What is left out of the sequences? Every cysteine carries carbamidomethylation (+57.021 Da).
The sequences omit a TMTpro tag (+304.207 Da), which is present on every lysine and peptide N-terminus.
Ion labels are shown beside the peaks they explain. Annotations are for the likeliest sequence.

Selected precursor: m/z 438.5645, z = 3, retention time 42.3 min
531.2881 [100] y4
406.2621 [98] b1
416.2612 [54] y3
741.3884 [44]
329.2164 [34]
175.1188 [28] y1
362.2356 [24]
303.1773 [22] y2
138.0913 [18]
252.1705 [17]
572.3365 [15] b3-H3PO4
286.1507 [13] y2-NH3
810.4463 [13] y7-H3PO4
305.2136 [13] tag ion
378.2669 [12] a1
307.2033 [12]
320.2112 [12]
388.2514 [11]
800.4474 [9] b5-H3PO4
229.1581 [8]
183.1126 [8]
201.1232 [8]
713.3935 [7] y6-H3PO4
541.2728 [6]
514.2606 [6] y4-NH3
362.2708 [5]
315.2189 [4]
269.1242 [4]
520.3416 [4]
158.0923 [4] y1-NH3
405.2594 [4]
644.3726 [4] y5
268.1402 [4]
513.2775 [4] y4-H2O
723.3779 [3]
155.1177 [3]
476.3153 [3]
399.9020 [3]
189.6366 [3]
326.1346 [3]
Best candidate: TPS[+79.9663]IDLQR, probability 0.99
Modifications: phosphorylation on S3 | Molecular formula: C47[13C]7H94N13[15N]2O20P | Calculated mass: 1312.6713 Da | Precursor mass error: +0.3 ppm | Matched intensity: 62% | Bond coverage: 6 of 7 | Source protein: C-myc promoter-binding protein (DENND4A, Q7Z401) | Organism: Homo sapiens | Residues whose order the peaks leave open: P2-S3

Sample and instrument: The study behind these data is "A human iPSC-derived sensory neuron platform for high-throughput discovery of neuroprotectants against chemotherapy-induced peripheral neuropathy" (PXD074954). Sample organism: Homo sapiens. The sample: run type: fraction series; extract: Fe-NTA phosphopeptide enrichment; fraction: 21. Protease: trypsin. Tandem mass spectra were obtained on Orbitrap Ascend by means of HCD fragmentation.